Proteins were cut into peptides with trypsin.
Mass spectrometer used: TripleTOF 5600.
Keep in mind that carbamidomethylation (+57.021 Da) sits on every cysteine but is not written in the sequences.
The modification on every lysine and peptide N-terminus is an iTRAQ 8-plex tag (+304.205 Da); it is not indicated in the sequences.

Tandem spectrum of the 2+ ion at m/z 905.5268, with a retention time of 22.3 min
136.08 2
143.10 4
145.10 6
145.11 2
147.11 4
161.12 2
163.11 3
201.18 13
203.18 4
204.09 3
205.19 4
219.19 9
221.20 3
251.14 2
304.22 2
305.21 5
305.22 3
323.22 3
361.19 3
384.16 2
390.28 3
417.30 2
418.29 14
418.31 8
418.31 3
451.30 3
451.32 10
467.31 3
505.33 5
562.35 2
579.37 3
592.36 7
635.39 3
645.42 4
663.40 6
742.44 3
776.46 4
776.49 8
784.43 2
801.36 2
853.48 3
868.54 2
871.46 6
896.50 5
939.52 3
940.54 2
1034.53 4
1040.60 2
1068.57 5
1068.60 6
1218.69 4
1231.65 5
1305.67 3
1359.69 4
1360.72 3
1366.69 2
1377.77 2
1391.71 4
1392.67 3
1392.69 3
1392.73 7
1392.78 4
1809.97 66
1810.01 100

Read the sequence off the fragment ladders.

The precursor at m/z 905.5268 with charge 2+ has a neutral mass of 1809.039 Da.

y ladder, read from the C-terminal end, beginning with water plus a proton (19.018):
y1 451.32: +432.30 = K(+304.21)
y2 579.37: +128.05 = Q
y3 742.44: +163.07 = Y
y5 1034.53: +292.09 = tentatively E + Y, order unknown
y? 1392.73: +358.20 = an unread stretch
Remainder from the last y ion to MH+: 417.32 = L/I with the terminal +304.21

b fragments, read from the N-terminus, starting with one proton (1.007):
b1 418.29: +417.28 = L/I with the terminal +304.21
b2 505.33: +87.04 = S
b3 592.36: +87.03 = S
b4 663.40: +71.04 = A
b5 776.49: +113.09 = L/I
b7 1068.60: +292.11 = tentatively E + Y, order unknown
b8 1231.65: +163.05 = Y
b9 1359.69: +128.04 = Q
Remainder from the last b ion to MH+ minus water: 432.35 = K(+304.21)

Putting the steps together: LSSAL<292.11>YQK. This is not a full sequence. Mass does not tell L from I, so L stands for either.

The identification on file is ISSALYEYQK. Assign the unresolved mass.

Gap 292.11 -> YE (292.106)
Its calculated mass is 1809.013 Da, and the precursor gives 1809.039.

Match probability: 0.99
Ions assigned: imm(Y) at 136.08, b1+ at 418.29, y1+ at 451.32, b2+ at 505.33, y2-NH3+ at 562.35, y2+ at 579.37, b3+ at 592.36, b4+ at 663.40, y3+ at 742.44, b5+ at 776.49, y4-H2O+ at 853.48, parent-H2O++ at 896.50, y5+ at 1034.53, a7+ at 1040.60, b7+ at 1068.60, y7+ at 1218.69, b8+ at 1231.65, b9+ at 1359.69, y9+ at 1392.73, parent+ at 1810.01